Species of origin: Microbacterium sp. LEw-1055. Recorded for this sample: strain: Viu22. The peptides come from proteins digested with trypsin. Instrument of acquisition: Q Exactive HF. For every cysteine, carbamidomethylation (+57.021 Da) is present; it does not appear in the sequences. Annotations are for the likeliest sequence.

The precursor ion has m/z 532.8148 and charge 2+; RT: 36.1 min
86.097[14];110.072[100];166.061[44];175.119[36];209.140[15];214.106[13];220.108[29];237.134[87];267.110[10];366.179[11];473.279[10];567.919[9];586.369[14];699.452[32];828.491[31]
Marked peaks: 175.119 [y1 +R], 473.279 [y4 +IGQ], 586.369 [y5 +L], 699.452 [y6 +L], 828.491 [y7 +E], 237.134 [b2 +VH], 366.179 [b3 +E], 209.140 [a2], 267.110 [internal-HE], 86.097 [Imm-L/I], 110.072 [Imm-H]
Call: VHELLIGQR
Match probability: 0.99
Modified residues: none
Molecular formula: C47H81N15O13
Monoisotopic mass: 1063.6138 Da
Precursor error: +1.1 ppm
Intensity explained: 79%
Bond coverage: 5 of 8
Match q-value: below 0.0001
Observed mass: 1063.615 Da
Order not fixed by the main ion series: V1-H2, I6-Q8